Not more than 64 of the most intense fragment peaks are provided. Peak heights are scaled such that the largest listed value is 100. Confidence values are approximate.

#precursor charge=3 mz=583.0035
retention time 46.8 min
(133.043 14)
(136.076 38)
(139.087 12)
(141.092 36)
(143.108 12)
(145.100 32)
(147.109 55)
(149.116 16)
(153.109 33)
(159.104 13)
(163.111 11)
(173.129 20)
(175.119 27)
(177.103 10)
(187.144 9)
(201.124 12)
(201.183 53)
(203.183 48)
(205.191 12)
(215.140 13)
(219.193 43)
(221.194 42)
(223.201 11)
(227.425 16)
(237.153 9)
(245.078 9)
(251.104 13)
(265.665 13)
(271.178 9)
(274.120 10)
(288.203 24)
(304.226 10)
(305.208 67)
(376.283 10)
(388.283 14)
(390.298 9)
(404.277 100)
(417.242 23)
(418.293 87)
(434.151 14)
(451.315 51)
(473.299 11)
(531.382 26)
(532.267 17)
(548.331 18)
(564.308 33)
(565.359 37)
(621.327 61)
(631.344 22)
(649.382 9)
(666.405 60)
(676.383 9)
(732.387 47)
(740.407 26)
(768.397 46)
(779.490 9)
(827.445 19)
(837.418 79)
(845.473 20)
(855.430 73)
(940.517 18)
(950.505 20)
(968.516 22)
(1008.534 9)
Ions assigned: 451.315 -> y1+ +K[iTRAQ8plex] | 565.359 -> y2+ +N | 666.405 -> y3+ +T | 779.490 -> y4+ +I | 404.277 -> b1+ +[iTRAQ8plex]-V | 564.308 -> b2+ +C[Carbamidomethyl] | 621.327 -> b3+ +G | 768.397 -> b4+ +F | 855.430 -> b5+ +S | 968.516 -> b6+ +L | 548.331 -> y2-NH3+ | 649.382 -> y3-NH3+ | 837.418 -> b5-H2O+ | 950.505 -> b6-H2O+ | 376.283 -> a1+ | 740.407 -> a4+ | 940.517 -> a6+ | 133.043 -> Imm-C(cam) | 305.208 -> cleaved tag
First choice: [iTRAQ8plex]-VC[Carbamidomethyl]GFSLITNK[iTRAQ8plex] (prob. 99%)
Theoretical neutral mass: 1745.9960 Da
Precursor error: -4.2 ppm
Backbone bonds with an ion: 9 of 9
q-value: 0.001
Measured neutral mass: 1745.989 Da
Order not fixed by the main ion series: none
Probable co-eluting peptide: [iTRAQ8plex]-ILAGDK[iTRAQ8plex]NYITVDELR, charge 4, m/z 582.84; its peaks: 175.119 -> y1+ | 288.203 -> y2+ | 417.242 -> y3+ | 532.267 -> y4+ | 732.387 -> y6+ | 845.473 -> y7+ | 1008.534 -> y8+

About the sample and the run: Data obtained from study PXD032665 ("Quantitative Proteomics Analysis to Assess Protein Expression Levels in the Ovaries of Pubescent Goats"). The sample was prepared from Capra hircus. Sample conditions: strain: Anhui white goat; material: ovary; itraq mix: prepubertal and pubertal ovaries. Enzymatic digestion was performed using trypsin. MS instrument: Q Exactive HF.